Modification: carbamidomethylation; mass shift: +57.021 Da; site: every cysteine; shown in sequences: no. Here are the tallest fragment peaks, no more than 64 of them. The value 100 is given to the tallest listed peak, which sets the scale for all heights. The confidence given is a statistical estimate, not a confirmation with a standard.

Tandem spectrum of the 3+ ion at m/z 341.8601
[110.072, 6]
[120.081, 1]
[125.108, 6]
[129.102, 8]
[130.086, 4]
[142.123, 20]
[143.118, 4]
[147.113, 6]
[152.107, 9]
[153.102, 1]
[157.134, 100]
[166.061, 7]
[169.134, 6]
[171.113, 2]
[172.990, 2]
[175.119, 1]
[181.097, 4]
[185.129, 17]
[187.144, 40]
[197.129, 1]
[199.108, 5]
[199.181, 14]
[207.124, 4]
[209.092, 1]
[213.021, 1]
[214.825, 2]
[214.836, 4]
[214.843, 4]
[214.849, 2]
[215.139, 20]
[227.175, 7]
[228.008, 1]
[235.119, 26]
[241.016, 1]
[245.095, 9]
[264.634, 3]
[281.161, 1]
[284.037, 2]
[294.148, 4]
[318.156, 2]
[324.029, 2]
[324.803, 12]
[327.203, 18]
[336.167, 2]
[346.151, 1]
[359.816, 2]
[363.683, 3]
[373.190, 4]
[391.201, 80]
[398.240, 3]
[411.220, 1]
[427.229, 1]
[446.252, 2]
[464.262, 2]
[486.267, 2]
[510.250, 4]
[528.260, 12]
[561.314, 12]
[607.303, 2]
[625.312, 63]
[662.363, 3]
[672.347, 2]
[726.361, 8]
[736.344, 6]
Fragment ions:
| m/z | ion |
|---|---|
| 147.113 | y1 |
| 294.148 | y2 |
| 391.201 | y3 |
| 528.260 | y4 |
| 264.634 | y4++ |
| 625.312 | y5 |
| 726.361 | y6 |
| 363.683 | y6++ |
| 185.129 | b2 |
| 129.102 | y1-H2O |
| 130.086 | y1-NH3 |
| 327.203 | y3-CH4SO |
| 373.190 | y3-H2O |
| 464.262 | y4-CH4SO |
| 510.250 | y4-H2O |
| 561.314 | y5-CH4SO |
| 662.363 | y6-CH4SO |
| 411.220 | y7-H2O++ |
| 157.134 | a2 |
| 171.113 | internal TP-CO |
| 181.097 | internal TP-H2O |
| 187.144 | internal LT-CO |
| 197.129 | internal LT-H2O |
| 199.108 | internal TP |
| 199.181 | internal LL-CO |
| 207.124 | internal PH-CO |
| 215.139 | internal LT |
| 227.175 | internal LL |
| 235.119 | internal PH |
| 245.095 | internal PM(+15.99) |
| 318.156 | internal TPH-H2O |
| 336.167 | internal TPH |
| 110.072 | imm(H) |
Proposed peptide: ALLTPHPM(+15.99)K
Assignment confidence: near certain
Other contenders: none found
Chemical formula: C46H78N12O12S | Theoretical neutral mass: 1022.5583 Da | Neutral mass: 1022.558 Da | Order not shown by the fragments: A1-L2

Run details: Biological source: Nicotiana benthamiana. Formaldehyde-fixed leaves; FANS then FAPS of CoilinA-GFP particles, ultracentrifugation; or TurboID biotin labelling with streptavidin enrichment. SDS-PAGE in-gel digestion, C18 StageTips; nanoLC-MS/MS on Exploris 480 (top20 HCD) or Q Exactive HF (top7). Protease used: trypsin. The peak lists were processed by MaxQuant, which moves fragments of known charge to their 1+ m/z.